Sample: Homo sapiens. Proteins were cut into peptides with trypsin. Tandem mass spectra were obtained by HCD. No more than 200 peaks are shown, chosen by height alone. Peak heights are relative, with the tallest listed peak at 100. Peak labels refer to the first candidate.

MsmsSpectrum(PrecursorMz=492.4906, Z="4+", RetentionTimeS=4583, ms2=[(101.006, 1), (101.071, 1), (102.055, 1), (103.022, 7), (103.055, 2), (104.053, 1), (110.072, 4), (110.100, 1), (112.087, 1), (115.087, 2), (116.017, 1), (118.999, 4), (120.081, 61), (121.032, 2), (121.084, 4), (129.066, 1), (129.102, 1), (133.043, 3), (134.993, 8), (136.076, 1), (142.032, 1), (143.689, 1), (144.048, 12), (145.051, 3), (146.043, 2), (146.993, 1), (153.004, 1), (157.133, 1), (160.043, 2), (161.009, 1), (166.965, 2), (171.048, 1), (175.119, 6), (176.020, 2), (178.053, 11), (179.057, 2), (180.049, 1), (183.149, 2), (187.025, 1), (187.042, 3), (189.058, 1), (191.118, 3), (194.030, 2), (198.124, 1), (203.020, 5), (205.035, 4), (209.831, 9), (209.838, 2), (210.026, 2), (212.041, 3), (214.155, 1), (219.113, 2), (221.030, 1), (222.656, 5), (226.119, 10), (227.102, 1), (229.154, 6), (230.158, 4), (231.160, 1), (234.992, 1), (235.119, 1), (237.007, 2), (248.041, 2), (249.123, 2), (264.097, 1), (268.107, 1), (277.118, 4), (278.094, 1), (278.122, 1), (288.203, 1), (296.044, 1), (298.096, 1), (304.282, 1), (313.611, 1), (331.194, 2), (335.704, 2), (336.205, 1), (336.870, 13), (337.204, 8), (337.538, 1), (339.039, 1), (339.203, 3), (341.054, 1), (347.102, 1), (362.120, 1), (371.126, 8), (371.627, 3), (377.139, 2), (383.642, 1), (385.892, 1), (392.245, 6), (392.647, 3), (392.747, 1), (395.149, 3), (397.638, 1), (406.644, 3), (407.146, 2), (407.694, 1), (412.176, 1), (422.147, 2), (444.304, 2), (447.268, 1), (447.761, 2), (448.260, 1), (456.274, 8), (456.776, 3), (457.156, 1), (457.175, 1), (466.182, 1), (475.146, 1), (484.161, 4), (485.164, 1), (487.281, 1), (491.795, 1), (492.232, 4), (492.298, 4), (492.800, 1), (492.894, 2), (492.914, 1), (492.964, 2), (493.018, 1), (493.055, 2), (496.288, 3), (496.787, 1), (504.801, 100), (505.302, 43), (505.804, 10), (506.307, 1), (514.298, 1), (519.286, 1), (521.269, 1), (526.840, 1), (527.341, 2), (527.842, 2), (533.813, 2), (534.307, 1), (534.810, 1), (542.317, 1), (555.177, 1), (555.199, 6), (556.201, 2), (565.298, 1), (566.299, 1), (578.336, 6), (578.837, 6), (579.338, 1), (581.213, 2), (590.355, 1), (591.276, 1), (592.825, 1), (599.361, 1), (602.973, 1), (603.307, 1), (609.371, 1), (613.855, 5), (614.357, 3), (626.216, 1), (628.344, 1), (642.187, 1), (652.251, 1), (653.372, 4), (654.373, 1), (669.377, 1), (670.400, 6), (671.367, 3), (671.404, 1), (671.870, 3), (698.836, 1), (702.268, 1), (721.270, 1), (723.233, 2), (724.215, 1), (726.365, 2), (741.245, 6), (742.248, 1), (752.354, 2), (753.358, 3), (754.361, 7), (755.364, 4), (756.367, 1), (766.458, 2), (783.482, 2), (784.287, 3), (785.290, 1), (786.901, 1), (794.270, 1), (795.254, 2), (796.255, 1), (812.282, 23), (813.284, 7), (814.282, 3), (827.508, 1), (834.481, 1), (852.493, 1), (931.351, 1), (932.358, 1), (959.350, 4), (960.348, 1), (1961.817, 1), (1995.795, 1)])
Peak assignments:
mz,ion
175.119,y1 +R
444.304,y3 +LR
222.656,y3^2+
670.400,y5 +PE
335.704,y5^2+
783.482,y6 +L
392.245,y6^2+
456.274,y7^2+ +Q
504.801,y8^2+ +P
336.870,y8^3+
578.336,y9^2+ +F
385.892,y9^3+
613.855,y10^2+ +A
671.367,y11^2+ +D
786.901,y13^2+ +C[+57.0215]A
602.973,y15^3+ +PH
395.149,b3 +C[+57.0215]PH
555.177,b4 +C[+57.0215]
278.094,b4^2+
626.216,b5 +A
313.611,b5^2+
741.245,b6 +D
371.126,b6^2+
812.282,b7 +A
406.644,b7^2+
959.350,b8 +F
653.372,y5-17
766.458,y6-17
447.268,y7-18^2+
447.761,y7-17^2+
496.288,y8-17^2+
377.139,b3-18
723.233,b6-18
362.120,b6-18^2+
794.270,b7-18
397.638,b7-18^2+
133.043,a1
784.287,a7
931.351,a8
191.118,int(AF-28)
198.124,int(PQ-28)
219.113,int(AF)
226.119,int(PQ)
227.102,int(PE)
235.119,int(PH)
298.096,int(HC[+57.0215])
339.203,int(PQL)
347.102,int(C[+57.0215]AD)
484.161,int(HC[+57.0215]AD)
565.298,int(PQLPE)
581.213,int(PHC[+57.0215]AD)
652.251,int(PHC[+57.0215]ADA)
101.071,Q immonium
102.055,E immonium
110.072,H immonium
112.087,R-17 immonium
120.081,F immonium
121.084,F immonium isotope
336.205,y5^2+ isotope
337.204,y8^3+ isotope
337.538,y8^3+ 2nd isotope
371.627,b6^2+ isotope
392.747,y6^2+ isotope
407.146,b7^2+ isotope
448.260,y7-17^2+ isotope
456.776,y7^2+ isotope
485.164,int(HC[+57.0215]AD) isotope
496.787,y8-17^2+ isotope
505.302,y8^2+ isotope
505.804,y8^2+ 2nd isotope
506.307,y8^2+ 3rd isotope
578.837,y9^2+ isotope
579.338,y9^2+ 2nd isotope
603.307,y15^3+ isotope
614.357,y10^2+ isotope
654.373,y5-17 isotope
671.404,y5 isotope
671.870,y11^2+ isotope
742.248,b6 isotope
785.290,a7 isotope
813.284,b7 isotope
814.282,b7 2nd isotope
932.358,a8 isotope
960.348,b8 isotope
Shortlist:
1) C[+57.0215]PHC[+57.0215]ADAFPQLPELRR	99%
Mods: carbamidomethylation on C1 and carbamidomethylation on C4
Molecular formula: C84H131N27O24S2
Mass error: +1.6 ppm
Protein: Zinc finger protein 408 (ZNF408, Q9H9D4)
Protein's organism: Homo sapiens
Neutral mass: 1965.933 Da
Residues whose order the peaks leave open: P2-H3, P12-E13, L14-R15